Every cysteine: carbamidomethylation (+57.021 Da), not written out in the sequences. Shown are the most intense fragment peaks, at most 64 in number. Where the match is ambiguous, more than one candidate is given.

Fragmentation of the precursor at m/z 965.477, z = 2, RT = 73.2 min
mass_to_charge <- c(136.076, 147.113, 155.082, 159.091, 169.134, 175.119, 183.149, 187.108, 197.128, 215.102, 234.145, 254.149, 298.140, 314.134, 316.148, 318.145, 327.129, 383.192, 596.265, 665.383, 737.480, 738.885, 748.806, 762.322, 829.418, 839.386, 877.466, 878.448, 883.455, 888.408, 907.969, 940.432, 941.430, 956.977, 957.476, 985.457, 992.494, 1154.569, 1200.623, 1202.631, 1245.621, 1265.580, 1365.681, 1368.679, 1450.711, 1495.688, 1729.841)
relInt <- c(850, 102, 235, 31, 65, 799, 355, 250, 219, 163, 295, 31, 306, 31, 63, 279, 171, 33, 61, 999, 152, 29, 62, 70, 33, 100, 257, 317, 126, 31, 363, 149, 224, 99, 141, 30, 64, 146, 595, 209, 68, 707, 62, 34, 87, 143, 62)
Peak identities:
- 175.119: y_1+ +R
- 665.383: y_5+
- 877.466: y_7+ +PD
- 907.969: y_15++
- 215.102: b_2+ +DV
- 316.148: b_3+ +T
- 1265.580: b_11+
- 1495.688: b_13+ +VM
- 1200.623: y_10-NH3+
- 1450.711: y_12-NH3+
- 298.140: b_3-H2O+
- 187.108: a_2+
- 956.977: prec-NH3++
- 136.076: Y immonium
- 957.476: prec-NH3++ M+1
Call: DVTFSYPSRPDVMIFR - 90%
Explained intensity: 60% | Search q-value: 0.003 | Measured neutral mass: 1928.939 Da

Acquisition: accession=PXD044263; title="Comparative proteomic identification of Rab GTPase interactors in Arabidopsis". Sample: Arabidopsis thaliana. Experimental condition: strain: Col-0; material: roots; treatment: naphthyl acetic acid; dose: 5 µM; time: 3 days after treatment (17 days growth); medium: 0.3x Murashige and Skoog, 1% sucrose, liquid; extract: anti-GFP co-immunoprecipitation of crosslinked microsomes. Proteins were subjected to digestion with trypsin. Source instrument: Q Exactive.